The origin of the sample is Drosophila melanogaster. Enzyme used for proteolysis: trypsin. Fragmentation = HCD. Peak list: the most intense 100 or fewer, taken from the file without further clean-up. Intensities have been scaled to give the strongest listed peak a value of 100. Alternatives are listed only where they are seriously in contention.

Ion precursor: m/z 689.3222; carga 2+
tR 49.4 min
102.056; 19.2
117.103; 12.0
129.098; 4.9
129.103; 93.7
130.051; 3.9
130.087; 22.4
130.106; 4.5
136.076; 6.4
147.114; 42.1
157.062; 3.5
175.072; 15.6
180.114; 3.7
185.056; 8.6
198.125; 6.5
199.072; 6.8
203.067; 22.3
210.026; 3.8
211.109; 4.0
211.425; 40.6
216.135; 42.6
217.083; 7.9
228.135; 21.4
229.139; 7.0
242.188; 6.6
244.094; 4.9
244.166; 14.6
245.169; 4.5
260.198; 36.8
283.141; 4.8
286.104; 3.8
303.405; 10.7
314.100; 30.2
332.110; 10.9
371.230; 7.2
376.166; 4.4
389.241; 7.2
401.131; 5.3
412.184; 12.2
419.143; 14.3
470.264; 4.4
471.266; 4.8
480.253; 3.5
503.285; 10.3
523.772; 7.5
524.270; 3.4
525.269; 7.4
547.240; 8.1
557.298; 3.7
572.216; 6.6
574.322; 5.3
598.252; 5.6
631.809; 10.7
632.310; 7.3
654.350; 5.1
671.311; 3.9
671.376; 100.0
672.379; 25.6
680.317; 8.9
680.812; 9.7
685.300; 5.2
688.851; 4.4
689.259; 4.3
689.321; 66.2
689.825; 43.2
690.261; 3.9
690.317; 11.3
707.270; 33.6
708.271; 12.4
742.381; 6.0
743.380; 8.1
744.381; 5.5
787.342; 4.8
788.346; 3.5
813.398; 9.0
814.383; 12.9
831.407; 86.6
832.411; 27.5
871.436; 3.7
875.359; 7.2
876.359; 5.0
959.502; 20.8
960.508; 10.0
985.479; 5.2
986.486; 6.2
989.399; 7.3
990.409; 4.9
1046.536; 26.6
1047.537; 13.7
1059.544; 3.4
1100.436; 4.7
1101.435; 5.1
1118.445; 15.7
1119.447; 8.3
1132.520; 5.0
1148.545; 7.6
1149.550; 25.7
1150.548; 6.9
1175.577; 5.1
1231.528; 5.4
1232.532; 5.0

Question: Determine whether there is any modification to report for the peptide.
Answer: Yes, the peptide is modified: carbamidomethylation on C6.

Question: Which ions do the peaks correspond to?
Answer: [(147.114, "y1"), (260.198, "y2"), (389.241, "y3"), (503.285, "y4"), (574.322, "y5"), (671.376, "y6"), (831.407, "y7"), (959.502, "y8"), (480.253, "y8++"), (1046.536, "y9"), (523.772, "y9++"), (1175.577, "y10"), (631.809, "y11++"), (203.067, "b2"), (332.110, "b3"), (419.143, "b4"), (547.240, "b5"), (707.270, "b6"), (875.359, "b8"), (989.399, "b9"), (1118.445, "b10"), (1231.528, "b11"), (129.103, "y1-H2O"), (130.087, "y1-NH3"), (242.188, "y2-H2O"), (371.230, "y3-H2O"), (557.298, "y5-NH3"), (654.350, "y6-NH3"), (813.398, "y7-H2O"), (814.383, "y7-NH3"), (185.056, "b2-H2O"), (314.100, "b3-H2O"), (401.131, "b4-H2O"), (1100.436, "b10-H2O"), (175.072, "a2"), (680.317, "prec-H2O++"), (680.812, "prec-NH3++"), (689.321, "prec++"), (198.125, "SK-H2O internal"), (199.072, "SE-H2O internal"), (216.135, "SK internal"), (217.083, "SE internal"), (244.094, "NE internal"), (283.141, "PAN internal"), (376.166, "SKC(+57.02) internal"), (412.184, "PANE internal"), (525.269, "PANEL internal"), (102.056, "imm E"), (130.106, "y1-H2O isotope"), (524.270, "y9++ isotope"), (632.310, "y11++ isotope"), (672.379, "y6 isotope"), (689.825, "prec++ isotope"), (708.271, "b6 isotope"), (832.411, "y7 isotope"), (876.359, "b8 isotope"), (960.508, "y8 isotope"), (990.409, "b9 isotope"), (1047.537, "y9 isotope"), (1101.435, "b10-H2O isotope"), (1119.447, "b10 isotope"), (1232.532, "b11 isotope")]

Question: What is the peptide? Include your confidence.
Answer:
  DSESKC(+57.02)PANELK (0.99)

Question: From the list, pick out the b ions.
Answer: b2, b3, b4, b5, b6, b8, b9, b10 and b11.

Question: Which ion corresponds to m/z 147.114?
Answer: The ion at m/z 147.114 is y1, corresponding to the last residue (K), charge 1+.